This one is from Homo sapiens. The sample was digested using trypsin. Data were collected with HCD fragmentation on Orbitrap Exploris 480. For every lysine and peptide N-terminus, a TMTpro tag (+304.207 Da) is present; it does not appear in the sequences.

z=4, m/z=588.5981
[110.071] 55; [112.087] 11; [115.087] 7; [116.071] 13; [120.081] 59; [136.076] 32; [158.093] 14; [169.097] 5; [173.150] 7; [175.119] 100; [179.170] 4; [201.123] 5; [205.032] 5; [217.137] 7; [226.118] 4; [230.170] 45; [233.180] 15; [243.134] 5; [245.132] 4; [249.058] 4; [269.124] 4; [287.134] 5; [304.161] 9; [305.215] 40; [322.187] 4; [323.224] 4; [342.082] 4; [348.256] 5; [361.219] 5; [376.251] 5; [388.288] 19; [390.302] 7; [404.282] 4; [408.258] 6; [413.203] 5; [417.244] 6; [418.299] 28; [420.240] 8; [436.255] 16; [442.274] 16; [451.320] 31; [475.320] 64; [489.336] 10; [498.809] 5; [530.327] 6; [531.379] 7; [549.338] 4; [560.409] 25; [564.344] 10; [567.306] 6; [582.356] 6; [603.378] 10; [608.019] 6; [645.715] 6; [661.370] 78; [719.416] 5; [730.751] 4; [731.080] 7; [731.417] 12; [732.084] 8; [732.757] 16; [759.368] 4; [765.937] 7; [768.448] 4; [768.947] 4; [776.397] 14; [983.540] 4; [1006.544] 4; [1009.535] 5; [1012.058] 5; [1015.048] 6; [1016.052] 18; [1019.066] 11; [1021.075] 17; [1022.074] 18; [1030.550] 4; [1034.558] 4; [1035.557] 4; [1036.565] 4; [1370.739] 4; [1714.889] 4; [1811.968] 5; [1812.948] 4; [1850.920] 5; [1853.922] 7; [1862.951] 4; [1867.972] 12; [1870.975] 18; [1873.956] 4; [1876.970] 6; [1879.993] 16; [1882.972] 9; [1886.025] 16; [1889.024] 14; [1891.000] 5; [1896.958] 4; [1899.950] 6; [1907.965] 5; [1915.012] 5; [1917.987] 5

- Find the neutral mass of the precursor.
  Applying (m/z − 1.00728) × 4 yields 2350.363 Da.

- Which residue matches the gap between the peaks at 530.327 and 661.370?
  For a gap of 131.043, the match is methionine (M), with residue mass 131.040.

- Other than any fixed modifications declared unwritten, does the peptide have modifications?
  None.

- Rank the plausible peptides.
  MKQFKDMLLER, very high

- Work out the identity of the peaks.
  y1 at 175.12, y2 at 304.16, y3 at 417.24, y4 at 530.33, y5 at 661.37, y6 at 776.40, b1 at 436.26, b3++ at 498.81, b6+++ at 564.34, b7+++ at 608.02, b8+++ at 645.72, y1-NH3 at 158.09, y2-NH3 at 287.13, y5-H2O++ at 322.19, y6-NH3 at 759.37, a1 at 408.26, imm. R-NH3 at 112.09, imm. F at 120.08, cleaved tag at 305.22

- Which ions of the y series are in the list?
  y1, y2, y3, y4, y5 and y6.

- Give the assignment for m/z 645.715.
  m/z 645.715: b8+++, the first 8 residues (MKQFKDML), charge 3+.